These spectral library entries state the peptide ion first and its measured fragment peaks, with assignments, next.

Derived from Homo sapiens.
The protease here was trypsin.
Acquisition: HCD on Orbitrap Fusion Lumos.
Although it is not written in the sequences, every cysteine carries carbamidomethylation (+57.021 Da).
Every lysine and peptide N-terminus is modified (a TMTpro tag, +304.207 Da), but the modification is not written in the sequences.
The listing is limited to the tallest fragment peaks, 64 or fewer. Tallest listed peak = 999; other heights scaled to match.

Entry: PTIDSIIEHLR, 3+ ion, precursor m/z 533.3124
110.071 / 47 [H immonium]
137.057 / 18
173.128 / 47
175.118 / 115 [y1]
178.399 / 50
178.403 / 250
178.409 / 999
181.083 / 21
197.078 / 41
199.782 / 13
211.094 / 17
213.134 / 42 [y3 2+]
229.118 / 36 [internal ID]
229.158 / 52
249.097 / 24 [internal EH-H2O]
251.150 / 34 [internal HL]
255.120 / 49
267.108 / 26 [internal EH]
268.650 / 19 [y4-H2O 2+]
271.176 / 16 [y2-NH3]
285.700 / 38
288.202 / 57 [y2]
298.139 / 33
305.214 / 94 [cleaved tag]
334.198 / 45 [y5 2+]
343.173 / 26
343.208 / 20
357.211 / 28
366.216 / 21
380.192 / 65 [internal IEH]
390.225 / 15
403.192 / 28
408.234 / 44 [y3-NH3]
418.298 / 35
425.261 / 185 [y3]
459.288 / 41
475.320 / 49 [a2]
485.304 / 147 [b2-H2O]
493.275 / 13 [internal IIEH]
503.314 / 467 [b2]
517.366 / 47
519.267 / 20
536.292 / 26 [y4-H2O]
554.304 / 299 [y4]
588.404 / 37 [a3]
598.389 / 19 [b3-H2O]
616.399 / 100 [b3]
630.450 / 27
650.360 / 18 [y5-NH3]
667.388 / 409 [y5]
731.426 / 208 [b4]
759.493 / 37
780.472 / 62 [y6]
790.463 / 23 [a5]
800.447 / 119 [b5-H2O]
818.457 / 190 [b5]
867.503 / 141 [y7]
903.548 / 23 [a6]
913.531 / 35 [b6-H2O]
928.952 / 17
931.541 / 55 [b6]
965.514 / 23
982.531 / 157 [y8]
1095.614 / 14 [y9]
Probability: 0.99

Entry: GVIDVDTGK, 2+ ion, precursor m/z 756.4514
110.071 / 67
173.149 / 56
175.118 / 82
178.405 / 811
178.412 / 164
230.170 / 362
232.140 / 164
232.176 / 102
233.180 / 157
305.214 / 289 [cleaved tag]
362.236 / 331 [b1]
388.288 / 73
390.259 / 54
419.257 / 58
431.258 / 53
433.309 / 152 [a2]
451.320 / 352 [y1]
461.304 / 547 [b2]
508.341 / 300 [y2]
546.393 / 58 [a3]
574.388 / 321 [b3]
609.389 / 791 [y3]
651.343 / 54
688.397 / 57
689.415 / 983 [b4]
693.420 / 122
706.405 / 58 [y4-H2O]
707.425 / 51
724.415 / 391 [y4]
747.406 / 130
747.446 / 170 [prec-H2O 2+]
750.411 / 76
751.411 / 95
788.484 / 329 [b5]
806.505 / 93
823.484 / 485 [y5]
861.484 / 52
903.510 / 816 [b6]
938.511 / 457 [y6]
992.605 / 66
1004.558 / 171 [b7]
1038.560 / 61
1051.595 / 353 [y7]
1061.581 / 185 [b8]
1079.594 / 70
1081.570 / 132
1094.655 / 55
1150.662 / 71 [y8]
1207.685 / 178
1279.714 / 117
1280.699 / 111
1282.729 / 200
1332.743 / 94
1333.739 / 107
1336.748 / 57
1337.755 / 65
1338.757 / 91
1339.753 / 109
1349.766 / 215
1350.759 / 680
1351.757 / 999
1354.766 / 557
1355.770 / 572
1356.775 / 847
Probability: 0.99

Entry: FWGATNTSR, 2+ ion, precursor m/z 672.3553
158.092 / 60 [y1-NH3]
175.119 / 184 [y1]
178.405 / 286
178.411 / 107
230.170 / 114
233.180 / 51
245.124 / 42 [y2-NH3]
262.151 / 54 [y2]
305.214 / 89 [cleaved tag]
346.172 / 36 [y3-NH3]
363.198 / 37 [y3]
392.246 / 41
424.288 / 94 [a1]
451.319 / 41
452.283 / 239 [b1]
460.215 / 75 [y4-NH3]
477.241 / 40 [y4]
505.330 / 31
578.289 / 35 [y5]
610.367 / 34 [a2]
633.389 / 70
638.362 / 84 [b2]
640.415 / 399
650.341 / 50
663.349 / 82 [prec-H2O 2+]
695.383 / 114 [b3]
706.347 / 159 [y7]
718.478 / 42
738.425 / 37 [a4]
746.473 / 51
766.420 / 140 [b4]
849.457 / 31 [b5-H2O]
867.467 / 87 [b5]
875.398 / 41 [y8-NH3]
892.425 / 308 [y8]
981.509 / 83 [b6]
1039.493 / 113
1111.527 / 75
1114.537 / 119
1118.688 / 66
1119.684 / 79
1122.694 / 38
1124.702 / 68
1138.541 / 33
1139.537 / 61
1142.550 / 34
1144.555 / 42
1164.548 / 55
1165.542 / 126
1168.553 / 45
1169.559 / 79
1170.558 / 107
1171.558 / 108
1181.566 / 253
1182.564 / 637
1183.563 / 999
1186.574 / 590
1187.578 / 675
1188.581 / 932
1188.688 / 31
1210.559 / 46
1212.562 / 56
1214.570 / 47
1217.576 / 32
Probability: 0.99

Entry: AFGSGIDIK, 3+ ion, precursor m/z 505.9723
120.081 / 94 [F immonium]
143.118 / 85 [internal GI-CO]
171.113 / 14 [internal GI]
178.403 / 30
178.410 / 75
183.113 / 16
184.072 / 11
201.123 / 200 [internal ID-CO]
229.118 / 36 [internal ID]
230.170 / 52
232.177 / 14
233.180 / 23
274.119 / 34
282.706 / 20 [y2 2+]
286.140 / 43 [internal GID]
305.215 / 63 [cleaved tag]
325.185 / 106
338.691 / 11
339.699 / 25
348.257 / 43 [a1]
353.696 / 48
373.172 / 19 [internal SGID]
375.249 / 11
376.252 / 316 [b1]
388.288 / 27
396.241 / 37
412.182 / 11
434.294 / 10 [y1-NH3]
450.318 / 38
451.320 / 999 [y1]
467.752 / 30
495.326 / 26 [a2]
499.969 / 38 [prec-H2O 3+]
523.320 / 184 [b2]
535.305 / 16
563.402 / 10
564.404 / 278 [y2]
574.389 / 10
580.342 / 175 [b3]
639.379 / 51 [a4]
648.390 / 14
649.363 / 53 [b4-H2O]
661.421 / 39 [y3-H2O]
667.374 / 228 [b4]
670.885 / 12
671.388 / 17
671.890 / 19
678.429 / 14
679.431 / 434 [y3]
694.384 / 11
696.400 / 50 [a5]
706.385 / 121 [b5-H2O]
723.393 / 34
724.395 / 857 [b5]
809.484 / 39 [a6]
837.479 / 52 [b6]
934.495 / 11 [b7-H2O]
952.506 / 296 [b7]
Probability: 0.99

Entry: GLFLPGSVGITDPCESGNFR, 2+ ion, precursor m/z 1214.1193
158.092 / 14 [y1-NH3]
172.771 / 14
175.119 / 23 [y1]
178.406 / 783
178.412 / 114
199.786 / 14
217.366 / 17
217.375 / 12
230.170 / 28
233.179 / 14
261.384 / 12
288.154 / 20
305.214 / 17 [cleaved tag]
334.241 / 14 [a1]
340.833 / 13
362.235 / 97 [b1]
419.203 / 25 [y3-NH3]
447.324 / 61 [a2]
453.677 / 14
474.165 / 12 [internal TDPC]
475.319 / 178 [b2]
543.227 / 13
580.283 / 72 [y5]
594.393 / 87 [a3]
622.388 / 441 [b3]
628.205 / 13
643.622 / 13
654.691 / 13
707.477 / 76 [a4]
727.361 / 21
735.472 / 393 [b4]
792.297 / 14
869.356 / 14 [y7]
875.403 / 21
889.547 / 23 [b6]
929.531 / 28
949.382 / 54 [y8-NH3]
959.565 / 13
966.408 / 999 [y8]
966.488 / 15
967.333 / 21
976.578 / 27 [b7]
977.581 / 33 [b7 isotope]
978.184 / 12
1081.439 / 26 [y9]
1132.667 / 28 [b9]
1182.482 / 18 [y10]
1183.487 / 35
1257.966 / 13
1304.820 / 16
1352.586 / 28 [y12]
1353.592 / 42 [y12 isotope]
1452.658 / 16
1461.831 / 30 [b12]
1462.833 / 43 [b12 isotope]
1539.700 / 19
1596.714 / 19
1676.738 / 14
1692.764 / 80 [y16]
1693.766 / 199
1707.212 / 14
1821.935 / 39
1889.267 / 14
1890.539 / 14
Probability: 0.99

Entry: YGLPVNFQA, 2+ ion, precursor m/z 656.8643
110.071 / 21
120.081 / 282 [F immonium]
155.082 / 12
165.102 / 29
169.133 / 90 [internal PV-CO]
175.119 / 16
178.404 / 87
178.411 / 71
197.128 / 30 [internal PV]
200.103 / 149 [y2-H2O]
201.087 / 117 [y2-NH3]
217.097 / 21
218.113 / 40 [y2]
230.170 / 18
233.180 / 10
234.124 / 97 [internal NF-CO]
245.092 / 20
259.108 / 15
262.119 / 33 [internal NF]
266.150 / 11
276.134 / 70 [internal FQ]
288.203 / 26
305.214 / 28 [cleaved tag]
311.171 / 166 [internal PVN]
348.156 / 24 [y3-NH3]
356.124 / 12
365.182 / 12 [y3]
368.222 / 29
373.150 / 11
390.177 / 23 [internal NFQ]
413.218 / 12
430.245 / 18
440.283 / 21 [a1]
451.320 / 27
458.239 / 49 [internal PVNF]
465.246 / 14
468.278 / 88 [b1]
508.342 / 11
525.300 / 281 [b2]
538.352 / 11
548.311 / 34
569.272 / 21
610.389 / 214 [a3]
637.381 / 21
638.383 / 999 [b3]
714.378 / 10
735.436 / 31 [b4]
806.510 / 47 [a5]
814.450 / 14
834.504 / 184 [b5]
920.552 / 28 [a6]
939.437 / 20
948.546 / 219 [b6]
1067.620 / 15 [a7]
1095.615 / 25 [b7]
Probability: 0.99